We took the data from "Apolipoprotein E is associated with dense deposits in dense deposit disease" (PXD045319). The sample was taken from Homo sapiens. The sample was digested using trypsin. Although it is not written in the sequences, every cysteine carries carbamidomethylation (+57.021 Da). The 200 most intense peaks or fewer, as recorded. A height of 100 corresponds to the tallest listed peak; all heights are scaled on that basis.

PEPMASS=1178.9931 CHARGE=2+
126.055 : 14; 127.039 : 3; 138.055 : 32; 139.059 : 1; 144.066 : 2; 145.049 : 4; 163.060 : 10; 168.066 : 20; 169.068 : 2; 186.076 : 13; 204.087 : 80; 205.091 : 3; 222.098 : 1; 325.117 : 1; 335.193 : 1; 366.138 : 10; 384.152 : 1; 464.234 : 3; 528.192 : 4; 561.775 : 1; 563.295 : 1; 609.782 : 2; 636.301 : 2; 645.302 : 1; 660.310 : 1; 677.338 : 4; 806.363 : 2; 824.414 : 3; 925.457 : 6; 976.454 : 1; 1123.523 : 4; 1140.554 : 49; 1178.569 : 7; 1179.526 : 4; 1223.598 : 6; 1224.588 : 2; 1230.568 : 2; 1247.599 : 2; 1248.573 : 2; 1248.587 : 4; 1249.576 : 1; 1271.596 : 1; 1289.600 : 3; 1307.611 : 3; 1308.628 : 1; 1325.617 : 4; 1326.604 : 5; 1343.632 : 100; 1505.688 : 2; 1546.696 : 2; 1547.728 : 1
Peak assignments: HexNAc fragment oxonium at 138.055, HexNAc fragment oxonium M+1 at 139.059, HexNAc fragment oxonium at 144.066, HexNAc-2H2O oxonium at 168.066, HexNAc-2H2O oxonium M+1 at 169.068, HexNAc-H2O oxonium at 186.076, HexNAc oxonium at 204.087, HexNAc oxonium M+1 at 205.091, HexHexNAc oxonium at 366.138, y4 at 464.234, Hex2HexNAc oxonium at 528.192, b7 at 806.363, y7 at 824.414, y8 at 925.457, Y0 at 1140.554, Y1 at 1343.632, Y2 at 1546.696
Peptide call: N(HexNAc2Hex5)TTFNVESTK (confidence 90%)
Formula: C94H153N15O54
Bonds covered: 4 of 9
Source protein: Integrin alpha-1 (ITGA1, P56199)
Organism: Homo sapiens
Order not fixed by the main ion series: N1-T2, F4-V6, S8-K10